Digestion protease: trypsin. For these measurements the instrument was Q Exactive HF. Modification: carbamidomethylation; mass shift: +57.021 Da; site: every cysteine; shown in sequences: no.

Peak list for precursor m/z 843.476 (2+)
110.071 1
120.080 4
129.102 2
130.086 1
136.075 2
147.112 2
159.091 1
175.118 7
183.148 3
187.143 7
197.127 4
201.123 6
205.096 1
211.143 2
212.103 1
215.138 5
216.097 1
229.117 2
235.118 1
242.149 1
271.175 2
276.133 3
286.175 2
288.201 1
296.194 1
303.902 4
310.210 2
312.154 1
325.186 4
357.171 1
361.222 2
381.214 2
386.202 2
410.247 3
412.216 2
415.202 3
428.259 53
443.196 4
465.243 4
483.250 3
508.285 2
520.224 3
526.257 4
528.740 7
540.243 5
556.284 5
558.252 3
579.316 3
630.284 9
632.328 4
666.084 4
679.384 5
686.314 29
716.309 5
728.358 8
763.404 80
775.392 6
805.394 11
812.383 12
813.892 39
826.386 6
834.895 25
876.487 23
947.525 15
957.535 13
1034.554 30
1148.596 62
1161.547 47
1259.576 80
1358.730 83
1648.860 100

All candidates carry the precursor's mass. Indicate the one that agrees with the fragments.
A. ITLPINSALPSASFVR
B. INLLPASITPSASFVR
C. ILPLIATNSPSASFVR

(A)

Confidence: 99%
Fragment matches:
| m/z | ion |
|---|---|
| 175.118 | y1 |
| 508.285 | y4 |
| 579.316 | y5 |
| 763.404 | y7 |
| 876.487 | y8 |
| 947.525 | y9 |
| 1034.554 | y10 |
| 1148.596 | y11 |
| 1358.730 | y13 |
| 215.138 | b2 |
| 197.127 | b2-H2O |
| 310.210 | b3-H2O |
| 187.143 | a2 |
| 325.186 | internal-PIN |
| 386.202 | internal-INSA |
| 412.216 | internal-PINS |
| 483.250 | internal-PINSA |
| 120.080 | imm F |